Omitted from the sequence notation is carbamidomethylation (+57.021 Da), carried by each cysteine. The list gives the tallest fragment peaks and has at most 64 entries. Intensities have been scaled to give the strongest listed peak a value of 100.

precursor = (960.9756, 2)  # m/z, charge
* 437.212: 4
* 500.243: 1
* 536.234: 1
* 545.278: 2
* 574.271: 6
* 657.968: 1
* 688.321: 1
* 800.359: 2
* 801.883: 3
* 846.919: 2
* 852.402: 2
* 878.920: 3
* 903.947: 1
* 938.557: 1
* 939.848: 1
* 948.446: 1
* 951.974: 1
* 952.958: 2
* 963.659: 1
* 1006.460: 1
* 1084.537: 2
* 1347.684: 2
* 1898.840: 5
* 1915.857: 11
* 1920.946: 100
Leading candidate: DIHAHPELGFQEVETAK
P(correct): 90%
Molecular formula: C85H129N23O28
Calculated mass: 1919.9377 Da
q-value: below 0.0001
Species: Caulobacter vibrioides
Residues whose order the peaks leave open: D1-I2, H3-A4, P6-E7, L8-E14, A16-K17
Assignments: 1347.684 = y12; 846.919 = y15^2; 437.212 = b4; 574.271 = b5; 800.359 = b7; 801.883 = b14^2; 852.402 = b15^2; 878.920 = b16-18^2; 951.974 = parent-18^2; 1920.946 = parent

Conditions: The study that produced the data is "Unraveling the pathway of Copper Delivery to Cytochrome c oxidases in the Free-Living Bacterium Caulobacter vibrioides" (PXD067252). Species: Caulobacter vibrioides NA1000. Digestion enzyme: trypsin. MS/MS acquired on timsTOF Pro.